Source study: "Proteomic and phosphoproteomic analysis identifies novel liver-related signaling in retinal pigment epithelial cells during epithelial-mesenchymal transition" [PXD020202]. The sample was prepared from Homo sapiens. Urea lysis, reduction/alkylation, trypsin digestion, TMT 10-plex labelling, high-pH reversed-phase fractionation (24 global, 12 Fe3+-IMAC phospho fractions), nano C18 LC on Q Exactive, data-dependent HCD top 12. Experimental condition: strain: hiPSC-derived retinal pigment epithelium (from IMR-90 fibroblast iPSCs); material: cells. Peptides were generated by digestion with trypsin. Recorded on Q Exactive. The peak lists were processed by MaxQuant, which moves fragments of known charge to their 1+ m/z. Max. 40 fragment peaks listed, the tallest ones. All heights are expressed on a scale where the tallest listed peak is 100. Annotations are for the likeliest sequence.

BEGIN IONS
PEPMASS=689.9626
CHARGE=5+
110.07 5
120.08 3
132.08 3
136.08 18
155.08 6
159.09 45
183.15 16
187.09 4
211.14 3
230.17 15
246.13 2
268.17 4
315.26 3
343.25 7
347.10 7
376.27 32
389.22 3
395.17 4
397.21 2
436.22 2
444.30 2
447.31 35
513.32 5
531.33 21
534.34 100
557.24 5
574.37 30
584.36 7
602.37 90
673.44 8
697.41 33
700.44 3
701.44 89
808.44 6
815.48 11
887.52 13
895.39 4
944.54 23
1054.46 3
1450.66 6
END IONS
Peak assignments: 376.27 = y1 +K(tmt); 447.31 = y2 +A; 534.34 = y3 +S; 697.41 = y4 +Y; 343.25 = b1 +(tmt)-I; 444.30 = b2 +T; 531.33 = b3 +S; 602.37 = b4 +A; 701.44 = b5 +V; 887.52 = b6 +W; 944.54 = b7 +G; 808.44 = y5-NH3; 513.32 = b3-H2O; 584.36 = b4-H2O; 315.26 = a1; 574.37 = a4; 673.44 = a5; 155.08 = int GP; 183.15 = int PL-CO; 211.14 = int PL; 268.17 = int GPL; 347.10 = int GEC(cam); 395.17 = int AGHE; 397.21 = int PLGE; 557.24 = int PLGEC(cam); 110.07 = immonium H; 136.08 = immonium Y; 159.09 = immonium W; 230.17 = intact tag
Likeliest peptide: (tmt)-ITSAVWGPLGEC(cam)IIAGHESGELNQYSAK(tmt)
Chance of being right: 90%
Formula: C147[13C]8H243N37[15N]2O47S
Monoisotopic mass: 3444.7753 Da
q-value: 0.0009
Protein: Eukaryotic translation initiation factor 3 subunit I (EIF3I, Q13347)
Location: 149-176
Stretches of unproven order: P8-Q24